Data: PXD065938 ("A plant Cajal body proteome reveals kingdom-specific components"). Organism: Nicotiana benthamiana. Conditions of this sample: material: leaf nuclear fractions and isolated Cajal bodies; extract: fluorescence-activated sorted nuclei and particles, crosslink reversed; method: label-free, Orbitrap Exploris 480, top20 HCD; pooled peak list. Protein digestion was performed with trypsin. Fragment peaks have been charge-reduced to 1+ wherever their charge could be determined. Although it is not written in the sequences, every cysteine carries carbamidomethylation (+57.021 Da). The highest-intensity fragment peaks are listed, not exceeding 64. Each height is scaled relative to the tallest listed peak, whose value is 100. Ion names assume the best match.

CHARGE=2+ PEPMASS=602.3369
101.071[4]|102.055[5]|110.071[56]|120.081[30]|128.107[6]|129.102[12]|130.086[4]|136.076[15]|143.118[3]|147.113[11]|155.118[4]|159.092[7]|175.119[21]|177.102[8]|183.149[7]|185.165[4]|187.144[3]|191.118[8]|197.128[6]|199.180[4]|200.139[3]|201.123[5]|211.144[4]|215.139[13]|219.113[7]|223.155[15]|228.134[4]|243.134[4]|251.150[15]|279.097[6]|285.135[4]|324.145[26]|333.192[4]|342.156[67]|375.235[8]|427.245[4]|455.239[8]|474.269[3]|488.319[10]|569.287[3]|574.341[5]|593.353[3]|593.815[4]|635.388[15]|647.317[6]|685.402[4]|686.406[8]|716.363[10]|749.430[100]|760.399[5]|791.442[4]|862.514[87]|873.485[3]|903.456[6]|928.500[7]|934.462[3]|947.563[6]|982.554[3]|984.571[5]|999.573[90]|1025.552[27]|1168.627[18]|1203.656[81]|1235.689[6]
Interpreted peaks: 110.071 Imm-H, 120.081 Imm-F, 175.119 y1, 177.102 a2, 187.144 int IT-CO, 197.128 int IT-H2O, 200.139 int IN-CO, 201.123 int TV, 215.139 int IT, 223.155 int HI-CO, 228.134 int IN, 251.150 int HI, 285.135 int FH, 324.145 b3-H2O, 342.156 b3, 375.235 y3, 427.245 a4, 455.239 b4, 488.319 y4, 569.287 b5, 635.388 y5, 749.430 y6, 862.514 y7, 982.554 y8-NH3, 999.573 y8, 1203.656 p
Match: GFHINFITVR
Match confidence: 0.99
Close rivals: none
Modified residues: none | Calculated monoisotopic mass: 1202.6560 Da | Explained intensity: 73% | Cleavages seen: 7 of 9 | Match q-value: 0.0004 | Precursor neutral mass: 1202.659 Da | Order not fixed by the main ion series: G1-F2, T8-V9